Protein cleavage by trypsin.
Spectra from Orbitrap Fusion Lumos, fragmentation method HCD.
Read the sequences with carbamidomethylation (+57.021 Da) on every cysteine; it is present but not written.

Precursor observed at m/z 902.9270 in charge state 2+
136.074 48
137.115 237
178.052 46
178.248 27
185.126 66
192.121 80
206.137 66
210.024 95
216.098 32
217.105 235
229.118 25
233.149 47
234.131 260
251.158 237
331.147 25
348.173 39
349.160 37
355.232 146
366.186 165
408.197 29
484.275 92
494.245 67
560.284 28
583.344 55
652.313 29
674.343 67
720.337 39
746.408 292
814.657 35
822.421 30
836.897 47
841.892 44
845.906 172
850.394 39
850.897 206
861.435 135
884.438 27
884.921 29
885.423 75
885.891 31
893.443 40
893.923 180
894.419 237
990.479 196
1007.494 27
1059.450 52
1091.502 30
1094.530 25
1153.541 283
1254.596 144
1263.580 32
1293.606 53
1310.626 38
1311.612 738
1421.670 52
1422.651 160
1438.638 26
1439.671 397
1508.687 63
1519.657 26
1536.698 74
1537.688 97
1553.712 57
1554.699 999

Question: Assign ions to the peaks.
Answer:
y1	185.126
y3	355.232
y4	484.275
y5	583.344
y6	746.408
y7	861.435
y8	990.479
y9	1153.541
y10	1254.596
y11	1311.612
y12	1439.671
y12(2+)	720.337
y13	1554.699
y14(2+)	845.906
b2	251.158
b3	366.186
b4	494.245
b6	652.313
b7(2+)	408.197
b9	1059.450
y11-H2O	1293.606
y12-H2O	1421.670
y12-NH3	1422.651
y13-H2O	1536.698
y13-NH3	1537.688
y14-H2O(2+)	836.897
b2-H2O	233.149
b2-NH3	234.131
b3-H2O	348.173
b3-NH3	349.160
precursor-H2O(2+)	893.923
precursor-NH3(2+)	894.419
internal-VE	229.118
imm(Y)	136.074

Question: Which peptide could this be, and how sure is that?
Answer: NK[Label:13C(6)15N(2)]DQGTYEDYVEGLR[Label:13C(6)15N(4)], probability 0.99

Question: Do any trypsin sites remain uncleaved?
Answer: None.

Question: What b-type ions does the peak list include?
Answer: b2, b3, b4, b6, b7 and b9.

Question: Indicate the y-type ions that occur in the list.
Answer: y1, y3, y4, y5, y6, y7, y8, y9, y10, y11, y12, y13 and y14.

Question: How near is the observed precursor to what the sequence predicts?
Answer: That is an error of 0.0 ppm, since the calculated m/z is 902.9270.